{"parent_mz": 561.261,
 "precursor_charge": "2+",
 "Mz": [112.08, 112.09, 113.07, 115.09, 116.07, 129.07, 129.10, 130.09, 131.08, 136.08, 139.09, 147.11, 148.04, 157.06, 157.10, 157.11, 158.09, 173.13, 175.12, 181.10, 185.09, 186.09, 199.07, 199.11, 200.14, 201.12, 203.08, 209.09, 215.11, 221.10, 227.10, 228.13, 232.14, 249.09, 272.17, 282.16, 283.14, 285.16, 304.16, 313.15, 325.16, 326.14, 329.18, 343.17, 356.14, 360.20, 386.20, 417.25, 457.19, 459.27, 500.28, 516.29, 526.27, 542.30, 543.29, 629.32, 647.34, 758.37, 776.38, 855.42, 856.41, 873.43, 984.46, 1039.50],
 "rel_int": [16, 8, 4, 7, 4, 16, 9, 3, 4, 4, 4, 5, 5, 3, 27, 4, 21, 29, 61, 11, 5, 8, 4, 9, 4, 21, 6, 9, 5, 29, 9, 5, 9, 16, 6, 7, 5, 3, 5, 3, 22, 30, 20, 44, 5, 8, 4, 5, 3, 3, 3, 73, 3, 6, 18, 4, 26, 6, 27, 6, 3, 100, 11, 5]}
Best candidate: M[+15.9949]TPEETIER (confidence 0.99)
Chemical formula: C45H76N12O19S; Intensity explained: 39%; Bonds covered: 6 of 8; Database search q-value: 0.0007; Measured neutral mass: 1120.507 Da
Labelled peaks: {"immonium R-17": 112.09, "y1-18": 157.11, "y1-17": 158.09, "y1": 175.12, "a2": 221.10, "b2": 249.09, "y2": 304.16, "internal-PEE": 356.14, "y3": 417.25, "internal-TPEE": 457.19, "y5-18": 629.32, "y5": 647.34, "y6-18": 758.37, "y6": 776.38, "y7-18": 855.42, "y7-17": 856.41, "y7": 873.43}

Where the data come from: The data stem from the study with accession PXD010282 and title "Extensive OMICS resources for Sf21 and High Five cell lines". Organisms in this study: Spodoptera frugiperda and Trichoplusia ni. Conditions of this sample: strain: Sf21; material: cells; extract: tryptic peptides, high pH reversed-phase prefractionated; method: MaxQuant Andromeda peak list, HCD FTMS. Enzyme: trypsin. Fragment peaks have been charge-reduced to 1+ wherever their charge could be determined.